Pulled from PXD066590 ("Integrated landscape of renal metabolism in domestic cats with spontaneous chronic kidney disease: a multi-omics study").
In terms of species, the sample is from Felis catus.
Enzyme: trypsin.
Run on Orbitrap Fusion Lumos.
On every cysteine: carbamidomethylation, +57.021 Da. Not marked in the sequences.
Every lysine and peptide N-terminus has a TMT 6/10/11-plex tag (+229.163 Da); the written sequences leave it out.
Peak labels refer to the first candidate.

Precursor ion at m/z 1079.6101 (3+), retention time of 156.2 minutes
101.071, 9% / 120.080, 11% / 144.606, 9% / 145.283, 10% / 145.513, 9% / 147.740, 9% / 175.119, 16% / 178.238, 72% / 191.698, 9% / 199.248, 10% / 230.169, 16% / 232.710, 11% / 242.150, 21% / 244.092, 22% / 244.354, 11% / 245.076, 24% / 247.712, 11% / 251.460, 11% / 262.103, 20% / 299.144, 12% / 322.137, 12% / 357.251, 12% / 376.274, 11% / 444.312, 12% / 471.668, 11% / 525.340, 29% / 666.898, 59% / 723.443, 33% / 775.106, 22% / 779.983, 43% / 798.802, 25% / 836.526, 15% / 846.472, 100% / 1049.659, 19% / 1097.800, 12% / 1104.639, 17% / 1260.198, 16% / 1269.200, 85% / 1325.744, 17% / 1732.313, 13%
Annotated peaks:
mz,ion
101.071,Imm-Q
230.169,intact tag
242.150,LQ internal
244.092,y2-H2O
245.076,y2-NH3
262.103,y2
525.340,b5(2+)
666.898,b8(2+)
723.443,b9(2+)
779.983,b10(2+)
836.526,b11(2+)
1104.639,b16(2+)
1260.198,b19-H2O(2+)
1269.200,b19(2+)
1325.744,b20(2+)
Candidate sequences:
  KVVTYPGELLLQGVHDDVDIVLLQD 90%
Molecular formula: C142[13C]8H244N32[15N]2O44
Intensity explained: 48%
Bond coverage: 9 of 24
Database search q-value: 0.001